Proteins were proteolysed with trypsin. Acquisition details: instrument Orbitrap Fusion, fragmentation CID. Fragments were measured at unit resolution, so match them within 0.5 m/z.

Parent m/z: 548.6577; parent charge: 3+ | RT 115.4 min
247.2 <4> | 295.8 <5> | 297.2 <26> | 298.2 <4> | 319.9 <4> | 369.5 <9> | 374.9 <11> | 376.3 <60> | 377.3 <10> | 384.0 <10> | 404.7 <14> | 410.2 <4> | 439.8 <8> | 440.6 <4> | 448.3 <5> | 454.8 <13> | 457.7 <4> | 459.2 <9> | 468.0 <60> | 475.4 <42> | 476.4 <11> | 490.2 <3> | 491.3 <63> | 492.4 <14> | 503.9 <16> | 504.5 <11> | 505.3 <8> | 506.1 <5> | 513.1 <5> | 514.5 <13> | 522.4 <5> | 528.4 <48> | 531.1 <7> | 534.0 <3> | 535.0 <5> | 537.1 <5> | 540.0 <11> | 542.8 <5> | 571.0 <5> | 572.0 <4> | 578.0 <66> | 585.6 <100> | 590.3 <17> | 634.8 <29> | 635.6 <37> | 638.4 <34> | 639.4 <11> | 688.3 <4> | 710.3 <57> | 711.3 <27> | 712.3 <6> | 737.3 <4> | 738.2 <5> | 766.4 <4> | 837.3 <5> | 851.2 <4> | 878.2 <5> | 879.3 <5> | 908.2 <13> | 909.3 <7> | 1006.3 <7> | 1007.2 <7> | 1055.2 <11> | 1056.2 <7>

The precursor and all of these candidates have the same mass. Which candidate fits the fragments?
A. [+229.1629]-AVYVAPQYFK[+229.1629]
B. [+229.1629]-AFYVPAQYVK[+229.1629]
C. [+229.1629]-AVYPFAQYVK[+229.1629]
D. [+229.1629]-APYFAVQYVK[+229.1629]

[+229.1629]-AFYVPAQYVK[+229.1629], option B.

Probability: 99%
Marked peaks:
y1 +K[+229.1629]	376.3
y2 +V	475.4
y3 +Y	638.4
y4 +Q	766.4
y4²⁺	384.0
y6²⁺ +PA	468.0
b2 +[+229.1629]-AF	448.3
b4 +YV	710.3
b5²⁺ +P	404.7
b6²⁺ +A	439.8
b7²⁺ +Q	503.9
b8²⁺ +Y	585.6
b9²⁺ +V	634.8
y1 M+1	377.3
y2 M+1	476.4
y3 M+1	639.4
b4 M+1	711.3